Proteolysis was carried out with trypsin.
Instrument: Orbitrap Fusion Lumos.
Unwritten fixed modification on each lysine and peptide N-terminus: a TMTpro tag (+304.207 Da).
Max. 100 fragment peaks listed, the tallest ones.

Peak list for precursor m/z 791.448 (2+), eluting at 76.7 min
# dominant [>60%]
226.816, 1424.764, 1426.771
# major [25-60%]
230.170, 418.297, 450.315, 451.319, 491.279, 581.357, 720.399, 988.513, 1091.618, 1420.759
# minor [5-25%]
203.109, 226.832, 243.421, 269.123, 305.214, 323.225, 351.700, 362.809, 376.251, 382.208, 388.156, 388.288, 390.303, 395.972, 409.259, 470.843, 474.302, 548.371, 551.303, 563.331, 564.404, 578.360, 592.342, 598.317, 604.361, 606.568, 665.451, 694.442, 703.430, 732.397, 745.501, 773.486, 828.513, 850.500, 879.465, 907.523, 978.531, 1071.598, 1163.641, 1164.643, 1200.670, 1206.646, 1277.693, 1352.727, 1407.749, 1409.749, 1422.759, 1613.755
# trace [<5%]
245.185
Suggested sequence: ADLVFGSNSVLR (confidence 99%)
Elemental formula: C64[13C]7H117N17[15N]2O21
Theoretical neutral mass: 1580.8847 Da
Cleavages seen: 7 of 11
Measured neutral mass: 1580.881 Da
Explained peaks:
1091.618 y10
491.279 b2
305.214 tag ion
703.430 b4
604.361 b3
376.251 b1
1206.646 y11
978.531 y9
850.500 b5
732.397 y7
474.302 y4
879.465 y8
907.523 b6